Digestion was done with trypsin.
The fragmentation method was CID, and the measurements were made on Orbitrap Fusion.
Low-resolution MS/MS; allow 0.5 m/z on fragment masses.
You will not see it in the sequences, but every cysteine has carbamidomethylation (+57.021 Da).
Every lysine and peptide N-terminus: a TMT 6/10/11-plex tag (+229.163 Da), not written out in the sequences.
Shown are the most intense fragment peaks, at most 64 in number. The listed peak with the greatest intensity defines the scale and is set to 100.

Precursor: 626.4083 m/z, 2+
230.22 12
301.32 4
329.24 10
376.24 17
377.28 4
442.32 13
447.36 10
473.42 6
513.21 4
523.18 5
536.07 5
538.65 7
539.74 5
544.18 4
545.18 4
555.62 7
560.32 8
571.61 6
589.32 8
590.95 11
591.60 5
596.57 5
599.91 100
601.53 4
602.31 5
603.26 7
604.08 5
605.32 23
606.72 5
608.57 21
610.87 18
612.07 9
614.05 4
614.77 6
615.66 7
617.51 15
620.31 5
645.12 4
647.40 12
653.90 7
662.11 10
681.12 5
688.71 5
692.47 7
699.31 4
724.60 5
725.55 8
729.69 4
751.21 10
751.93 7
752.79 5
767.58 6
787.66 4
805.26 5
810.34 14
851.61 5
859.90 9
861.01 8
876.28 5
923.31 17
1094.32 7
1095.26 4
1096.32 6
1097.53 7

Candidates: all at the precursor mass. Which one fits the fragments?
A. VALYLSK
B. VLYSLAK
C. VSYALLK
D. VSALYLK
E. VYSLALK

VLYSLAK, labeled B.

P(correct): 99%
Fragment assignments:
m/z 605.32: b(3)
m/z 376.24: y(1)
m/z 617.51: parent-H2O^2+
m/z 810.34: y(5)
m/z 442.32: b(2)
m/z 647.40: y(4)
m/z 329.24: b(1)
m/z 447.36: y(2)
m/z 560.32: y(3)
m/z 692.47: b(4)
m/z 377.28: y(1) iso1